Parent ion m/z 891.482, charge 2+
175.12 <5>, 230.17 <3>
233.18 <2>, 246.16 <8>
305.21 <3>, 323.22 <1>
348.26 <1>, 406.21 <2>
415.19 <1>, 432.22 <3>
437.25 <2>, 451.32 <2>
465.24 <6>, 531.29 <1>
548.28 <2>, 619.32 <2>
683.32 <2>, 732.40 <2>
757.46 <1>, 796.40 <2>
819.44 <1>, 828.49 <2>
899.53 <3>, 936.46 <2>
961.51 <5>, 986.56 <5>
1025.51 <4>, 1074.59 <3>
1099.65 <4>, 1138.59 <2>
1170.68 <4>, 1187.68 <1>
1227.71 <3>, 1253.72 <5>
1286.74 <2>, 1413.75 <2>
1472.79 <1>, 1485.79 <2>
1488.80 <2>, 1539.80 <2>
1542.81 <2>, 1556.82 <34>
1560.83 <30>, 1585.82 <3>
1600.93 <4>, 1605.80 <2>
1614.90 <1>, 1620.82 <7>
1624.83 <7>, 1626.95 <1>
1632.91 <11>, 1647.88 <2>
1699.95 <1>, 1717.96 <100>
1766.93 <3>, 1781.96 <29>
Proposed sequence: (tmtpro)-C(cam)M(ox)ALSAAILVGEAR
Chance of being right: 99%
Runners-up: nothing close
Formula: C69[13C]7H133N19[15N]2O23S2; Calculated monoisotopic mass: 1780.9500 Da; Share of listed intensity explained: 32%; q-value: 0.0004; Source protein: Methylmalonate-semialdehyde/malonate-semialdehyde dehydrogenase [acylating], mitochondrial (ALDH6A1, A0A9F3VZN7); Protein's organism: Python bivittatus; Stretches of unproven order: G11-E12
Assignments:
- precursor, 1781.96
- y(2), 246.16
- b(1), 465.24
- b(7)-CH4SO, 961.51
- y(13)-CH4SO, 1253.72
- y(10), 986.56
- y(1), 175.12
- b(7), 1025.51
- y(12), 1170.68
- y(11), 1099.65
- b(8)-CH4SO, 1074.59
- y(4), 432.22
- y(9), 899.53
- tag ion, 305.21
- b(4), 796.40
- b(3)-CH4SO, 619.32
- b(4)-CH4SO, 732.40
- a(1), 437.25
- y(8), 828.49
- b(6)-H2O, 936.46
- b(2)-CH4SO, 548.28
- b(3), 683.32
- b(8), 1138.59
- b(9)-CH4SO, 1187.68
- y(5), 531.29
- y(7), 757.46
- b(5)-CH4SO, 819.44
- y(4)-NH3, 415.19

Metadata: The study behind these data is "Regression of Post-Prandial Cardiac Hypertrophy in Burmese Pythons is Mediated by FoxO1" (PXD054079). The sample was sourced from Python bivittatus. The enzyme used for digestion was trypsin. Data acquired on Q Exactive HF-X. Note that fragments of known charge are reported as if singly charged.